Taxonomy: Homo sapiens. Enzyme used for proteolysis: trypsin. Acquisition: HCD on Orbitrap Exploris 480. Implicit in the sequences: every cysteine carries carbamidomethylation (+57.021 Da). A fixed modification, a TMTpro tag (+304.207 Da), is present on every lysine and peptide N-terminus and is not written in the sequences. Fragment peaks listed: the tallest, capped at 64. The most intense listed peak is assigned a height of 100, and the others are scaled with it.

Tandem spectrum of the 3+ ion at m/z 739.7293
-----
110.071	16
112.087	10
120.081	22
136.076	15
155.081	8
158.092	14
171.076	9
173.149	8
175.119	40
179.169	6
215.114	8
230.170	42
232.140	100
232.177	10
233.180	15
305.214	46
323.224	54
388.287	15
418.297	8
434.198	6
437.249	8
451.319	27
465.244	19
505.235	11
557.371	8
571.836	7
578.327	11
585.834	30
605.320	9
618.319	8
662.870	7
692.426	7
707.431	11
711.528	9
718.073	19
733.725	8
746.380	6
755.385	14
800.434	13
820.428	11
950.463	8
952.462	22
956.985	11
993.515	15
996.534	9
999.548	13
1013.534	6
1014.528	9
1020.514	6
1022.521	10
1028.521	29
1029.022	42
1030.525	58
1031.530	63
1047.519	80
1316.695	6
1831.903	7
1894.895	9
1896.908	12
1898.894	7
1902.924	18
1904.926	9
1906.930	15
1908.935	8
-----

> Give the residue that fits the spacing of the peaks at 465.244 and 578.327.
They sit 113.083 apart, and that matches leucine or isoleucine (L/I) (residue mass 113.084).

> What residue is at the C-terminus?
Arginine, R.

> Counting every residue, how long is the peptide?
It has 14 residues.

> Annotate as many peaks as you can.
y1: 175.119
y2: 232.140
y4: 434.198
y5: 505.235
y6: 618.319
y7: 746.380
y9: 950.463
y10: 1047.519
y12++: 820.428
b1: 465.244
b2: 578.327
b4++: 585.834
b6++: 662.870
b8++: 800.434
b12++: 993.515
y1-NH3: 158.092
y2-NH3: 215.114
a1: 437.249
precursor-H2O+++: 733.725
imm(R-NH3): 112.087
imm(F): 120.081
intact tag: 305.214

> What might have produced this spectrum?
CICKPGFQLASDGR (confident)